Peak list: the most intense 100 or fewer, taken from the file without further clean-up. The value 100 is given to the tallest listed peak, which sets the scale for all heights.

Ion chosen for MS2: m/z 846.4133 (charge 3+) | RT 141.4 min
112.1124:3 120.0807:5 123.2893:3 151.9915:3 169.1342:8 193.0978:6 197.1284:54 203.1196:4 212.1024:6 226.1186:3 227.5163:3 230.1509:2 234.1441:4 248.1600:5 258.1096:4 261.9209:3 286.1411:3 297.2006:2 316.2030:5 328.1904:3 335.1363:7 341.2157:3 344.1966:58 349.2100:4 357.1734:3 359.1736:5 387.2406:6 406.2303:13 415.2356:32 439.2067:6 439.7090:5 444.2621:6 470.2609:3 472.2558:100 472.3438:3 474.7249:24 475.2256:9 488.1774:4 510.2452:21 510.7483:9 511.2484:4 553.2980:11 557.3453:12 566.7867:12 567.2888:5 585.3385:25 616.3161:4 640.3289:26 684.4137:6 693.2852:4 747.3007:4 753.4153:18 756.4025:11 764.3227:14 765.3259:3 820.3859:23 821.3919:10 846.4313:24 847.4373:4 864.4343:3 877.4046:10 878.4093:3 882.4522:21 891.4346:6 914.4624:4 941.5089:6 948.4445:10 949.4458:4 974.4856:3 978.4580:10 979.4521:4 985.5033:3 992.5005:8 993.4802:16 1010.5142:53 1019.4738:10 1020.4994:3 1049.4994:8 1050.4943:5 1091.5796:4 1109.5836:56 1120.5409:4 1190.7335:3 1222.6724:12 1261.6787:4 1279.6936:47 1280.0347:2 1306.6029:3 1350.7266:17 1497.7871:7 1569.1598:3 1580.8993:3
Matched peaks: y2 +SK 234.14 | y7 820.39 | y8 +A 891.43 | y9 +S 978.46 | y10 +A 1049.50 | y11 +A 1120.54 | y13 +DA 1306.60 | b2 +(+57.02)-YN 335.14 | b6 693.29 | b7 +A 764.32 | b8 +L 877.40 | b9 +A 948.44 | b10 +A 1019.47 | y10-64 985.50 | y19-17^2 914.46 | b7-17 747.30 | a1 193.10 | b7+i 765.33 | y7+i 821.39 | b8+i 878.41 | b9+i 949.45 | y10+i 1050.49
Sequence: (+57.02)-YNTAADALAALVDAAASAPQM(+15.99)DVSK
Confidence: 0.30
Measured neutral mass: 2536.218 Da

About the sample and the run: Biological source: Mus musculus. Experimental condition: strain: Flp-In T-REx 293; material: cells; genotype: TBLR1 knockout; treatment: bait: wild-type TBLR1-mCherry. For digestion, trypsin was used. The data were collected using HCD fragmentation.